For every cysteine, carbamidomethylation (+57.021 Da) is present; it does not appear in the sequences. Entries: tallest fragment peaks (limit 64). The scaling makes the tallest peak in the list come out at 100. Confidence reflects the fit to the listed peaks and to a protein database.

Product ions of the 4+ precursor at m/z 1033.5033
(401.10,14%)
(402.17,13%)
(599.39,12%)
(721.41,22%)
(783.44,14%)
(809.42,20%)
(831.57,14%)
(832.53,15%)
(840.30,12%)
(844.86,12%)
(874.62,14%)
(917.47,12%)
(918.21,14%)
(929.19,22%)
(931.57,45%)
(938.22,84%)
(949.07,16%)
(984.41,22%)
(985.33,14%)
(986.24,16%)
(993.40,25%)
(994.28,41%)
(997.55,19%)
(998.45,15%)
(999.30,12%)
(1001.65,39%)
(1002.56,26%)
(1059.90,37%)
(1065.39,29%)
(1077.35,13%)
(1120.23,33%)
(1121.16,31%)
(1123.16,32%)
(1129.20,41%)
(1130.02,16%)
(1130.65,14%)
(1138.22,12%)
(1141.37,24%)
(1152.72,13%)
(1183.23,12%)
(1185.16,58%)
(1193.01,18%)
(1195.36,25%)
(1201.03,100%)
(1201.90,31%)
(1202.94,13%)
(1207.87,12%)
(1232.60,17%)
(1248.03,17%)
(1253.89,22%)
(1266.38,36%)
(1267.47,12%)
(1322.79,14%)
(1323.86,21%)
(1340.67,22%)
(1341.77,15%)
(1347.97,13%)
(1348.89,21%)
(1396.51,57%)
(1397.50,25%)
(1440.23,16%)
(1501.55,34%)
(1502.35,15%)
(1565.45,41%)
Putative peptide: ECEIPHHVKPLPYYSYDQPVIGYCQAHQPLHINK [very strong]
Chemical formula: C188H276N50O52S2 | Monoisotopic mass: 4129.9931 Da | Precursor mass error: -2.2 ppm | Share of listed intensity explained: 32% | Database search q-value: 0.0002 | Source protein: Leucine-rich repeat transmembrane neuronal protein 4 (Lrrtm4, Q80XG9) | Organism: Mus musculus | Residues whose order the peaks leave open: E1-K9, P10-L11, Y14-S15, P19-I21, G22-A26, H27-Q28, P29-K34
Fragment matches: [(938.22, "y16^2"), (1396.51, "y23^2"), (1565.45, "y26^2 or y13"), (1129.20, "b18^2"), (1059.90, "y18^2"), (1266.38, "y21^2"), (1501.55, "y25^2"), (1065.39, "b17^2"), (1141.37, "y19^2"), (1340.67, "b11"), (721.41, "y6"), (986.24, "y8"), (1341.77, "b11 iso1"), (783.44, "y13^2"), (1347.97, "y22^2")]

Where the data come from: Organisms in this study: Mus musculus and Rattus norvegicus. Sample details: material: brain membrane fraction; treatment: affinity purification with anti-NRX1-3; method: Orbitrap Elite, CID top10. The peptides result from digestion with trypsin. The technique used to fragment the peptides was CID. Expect fragment mass errors of up to 0.5 m/z.